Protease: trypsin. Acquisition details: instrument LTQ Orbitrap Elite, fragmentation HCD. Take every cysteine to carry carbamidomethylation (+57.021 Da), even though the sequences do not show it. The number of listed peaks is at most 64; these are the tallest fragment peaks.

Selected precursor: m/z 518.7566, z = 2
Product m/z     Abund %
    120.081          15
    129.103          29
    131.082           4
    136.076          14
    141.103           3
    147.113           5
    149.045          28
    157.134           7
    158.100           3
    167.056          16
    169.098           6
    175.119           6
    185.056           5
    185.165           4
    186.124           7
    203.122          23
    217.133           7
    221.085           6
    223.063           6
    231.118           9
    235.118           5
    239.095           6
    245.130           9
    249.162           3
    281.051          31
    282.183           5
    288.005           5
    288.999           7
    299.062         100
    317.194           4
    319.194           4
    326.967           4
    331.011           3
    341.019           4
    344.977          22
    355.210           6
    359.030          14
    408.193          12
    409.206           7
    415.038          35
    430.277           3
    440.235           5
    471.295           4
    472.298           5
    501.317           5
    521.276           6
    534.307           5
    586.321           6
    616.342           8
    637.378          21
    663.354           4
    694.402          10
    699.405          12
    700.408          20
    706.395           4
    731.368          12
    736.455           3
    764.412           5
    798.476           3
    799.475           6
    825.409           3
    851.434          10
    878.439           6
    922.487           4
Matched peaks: imm F 120.081; a2 131.082; y1 175.119; y3 317.194; y4 430.277; y5 501.317; y6 616.342; y7 731.368; y8 878.439
Best candidate: ASFDDAIAAR, probability 90%
Modifications: none
Molecular formula: C44H69N13O16
Calculated mass: 1035.4985 Da
Backbone bonds with an ion: 7 of 9
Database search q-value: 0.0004
Neutral mass: 1035.499 Da
Residues the ladder does not order: A1-S2